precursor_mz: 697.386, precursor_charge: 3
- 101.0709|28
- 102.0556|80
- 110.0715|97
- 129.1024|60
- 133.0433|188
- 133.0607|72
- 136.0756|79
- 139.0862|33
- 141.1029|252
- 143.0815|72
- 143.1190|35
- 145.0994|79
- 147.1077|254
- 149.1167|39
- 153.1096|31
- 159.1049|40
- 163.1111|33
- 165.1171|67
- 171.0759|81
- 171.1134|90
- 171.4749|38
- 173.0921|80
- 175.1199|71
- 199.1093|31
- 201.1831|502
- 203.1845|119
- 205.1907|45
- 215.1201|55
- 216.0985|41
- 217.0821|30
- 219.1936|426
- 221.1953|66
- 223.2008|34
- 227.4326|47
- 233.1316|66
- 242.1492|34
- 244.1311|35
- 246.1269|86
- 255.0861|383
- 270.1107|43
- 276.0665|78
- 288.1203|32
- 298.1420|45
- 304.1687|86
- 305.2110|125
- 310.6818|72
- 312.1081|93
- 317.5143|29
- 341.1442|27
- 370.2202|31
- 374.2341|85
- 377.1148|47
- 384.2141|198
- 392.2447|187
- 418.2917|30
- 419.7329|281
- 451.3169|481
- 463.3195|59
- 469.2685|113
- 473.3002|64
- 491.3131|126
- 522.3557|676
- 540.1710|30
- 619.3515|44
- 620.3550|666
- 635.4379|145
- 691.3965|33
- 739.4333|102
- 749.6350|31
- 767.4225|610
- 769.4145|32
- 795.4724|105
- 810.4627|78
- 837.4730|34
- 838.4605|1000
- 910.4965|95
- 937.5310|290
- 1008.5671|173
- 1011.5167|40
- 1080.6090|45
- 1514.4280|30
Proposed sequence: [+304.2054]-SVEFAVAATDC[+57.0215]IAK[+304.2054] [almost certain]
Mods: an iTRAQ 8-plex tag on the N-terminus, carbamidomethylation on C11 and an iTRAQ 8-plex tag on K14
Intensity explained: 56%
Cleavages seen: 12 of 13
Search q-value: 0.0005
Neutral mass: 2089.136 Da
Order taken from the database: A8-T9
Identified fragments:
838.4605: b5
522.3557: y2
620.3550: b3
767.4225: b4
451.3169: y1
937.5310: b6
133.0433: imm. C(cam)
392.2447: b1
1008.5671: b7
635.4379: y3
491.3131: b2
305.2110: whole tag
795.4724: y4
739.4333: a4
910.4965: y5
171.1134: internal-AV
173.0921: internal-AT
102.0556: imm. E
276.0665: internal-DC[+57.0215]
810.4627: a5
143.0815: internal-AA
473.3002: b2-H2O
463.3195: a2
377.1148: internal-TDC[+57.0215]
270.1107: internal-ATD-H2O
244.1311: internal-AAT
143.1190: internal-AV-CO
242.1492: internal-AVA
288.1203: internal-ATD
217.0821: internal-TD

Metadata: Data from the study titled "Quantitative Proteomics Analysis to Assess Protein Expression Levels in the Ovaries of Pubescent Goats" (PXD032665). Taxonomy: Capra hircus. Sample conditions: strain: Anhui white goat; material: ovary; itraq mix: prepubertal and pubertal ovaries. Protease for the digest: trypsin. Spectrometer: Q Exactive HF.